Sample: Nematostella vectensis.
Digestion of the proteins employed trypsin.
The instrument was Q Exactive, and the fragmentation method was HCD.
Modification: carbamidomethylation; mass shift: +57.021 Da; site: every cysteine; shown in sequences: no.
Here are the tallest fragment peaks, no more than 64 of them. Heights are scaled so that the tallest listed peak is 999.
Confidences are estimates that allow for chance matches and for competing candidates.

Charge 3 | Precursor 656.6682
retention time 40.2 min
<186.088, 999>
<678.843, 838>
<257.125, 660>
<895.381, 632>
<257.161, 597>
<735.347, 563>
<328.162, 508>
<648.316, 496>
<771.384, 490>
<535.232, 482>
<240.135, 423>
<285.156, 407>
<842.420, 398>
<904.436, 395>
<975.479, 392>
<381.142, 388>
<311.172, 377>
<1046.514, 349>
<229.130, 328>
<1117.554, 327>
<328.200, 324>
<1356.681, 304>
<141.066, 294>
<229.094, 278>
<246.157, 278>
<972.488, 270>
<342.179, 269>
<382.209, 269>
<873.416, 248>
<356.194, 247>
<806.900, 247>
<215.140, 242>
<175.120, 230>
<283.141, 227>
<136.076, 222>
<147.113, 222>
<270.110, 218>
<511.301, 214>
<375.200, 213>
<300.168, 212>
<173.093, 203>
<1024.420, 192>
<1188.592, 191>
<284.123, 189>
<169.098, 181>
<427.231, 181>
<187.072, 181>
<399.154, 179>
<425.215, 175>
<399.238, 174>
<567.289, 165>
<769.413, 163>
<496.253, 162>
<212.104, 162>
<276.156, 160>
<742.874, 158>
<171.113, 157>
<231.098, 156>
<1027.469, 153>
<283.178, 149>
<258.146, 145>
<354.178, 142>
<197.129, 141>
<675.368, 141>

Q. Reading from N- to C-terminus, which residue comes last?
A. Lysine (K).

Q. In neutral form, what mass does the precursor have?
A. 1966.983 Da, which is the difference m/z − 1.00728 multiplied by 3.

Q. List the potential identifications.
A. {"GGAVAAGGAPAAAAAGGDAKAEEK": "secure"}

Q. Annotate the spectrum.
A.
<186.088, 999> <b3>
<678.843, 838> <y15²⁺>
<257.125, 660> <internal AAGG>
<895.381, 632> <unassigned>
<257.161, 597> <a4>
<735.347, 563> <unassigned>
<328.162, 508> <unassigned>
<648.316, 496> <unassigned>
<771.384, 490> <y18²⁺>
<535.232, 482> <unassigned>
<240.135, 423> <internal APA>
<285.156, 407> <b4>
<842.420, 398> <y20²⁺>
<904.436, 395> <y9>
<975.479, 392> <y10>
<381.142, 388> <unassigned>
<311.172, 377> <internal APAA>
<1046.514, 349> <y11>
<229.130, 328> <unassigned>
<1117.554, 327> <y12>
<328.200, 324> <a5>
<1356.681, 304> <y15>
<141.066, 294> <unassigned>
<229.094, 278> <unassigned>
<246.157, 278> <unassigned>
<972.488, 270> <unassigned>
<342.179, 269> <unassigned>
<382.209, 269> <internal PAAAA>
<873.416, 248> <unassigned>
<356.194, 247> <b5>
<806.900, 247> <y19²⁺>
<215.140, 242> <unassigned>
<175.120, 230> <unassigned>
<283.141, 227> <internal GGAP>
<136.076, 222> <unassigned>
<147.113, 222> <y1>
<270.110, 218> <unassigned>
<511.301, 214> <unassigned>
<375.200, 213> <unassigned>
<300.168, 212> <unassigned>
<173.093, 203> <unassigned>
<1024.420, 192> <unassigned>
<1188.592, 191> <y13>
<284.123, 189> <unassigned>
<169.098, 181> <unassigned>
<427.231, 181> <b6>
<187.072, 181> <unassigned>
<399.154, 179> <unassigned>
<425.215, 175> <unassigned>
<399.238, 174> <a6>
<567.289, 165> <unassigned>
<769.413, 163> <unassigned>
<496.253, 162> <unassigned>
<212.104, 162> <unassigned>
<276.156, 160> <y2>
<742.874, 158> <y17²⁺>
<171.113, 157> <unassigned>
<231.098, 156> <unassigned>
<1027.469, 153> <unassigned>
<283.178, 149> <unassigned>
<258.146, 145> <y2-H2O>
<354.178, 142> <unassigned>
<197.129, 141> <unassigned>
<675.368, 141> <y6>

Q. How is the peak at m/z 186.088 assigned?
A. It is b3 at m/z 186.088: the first 3 residues (GGA), charge 1+.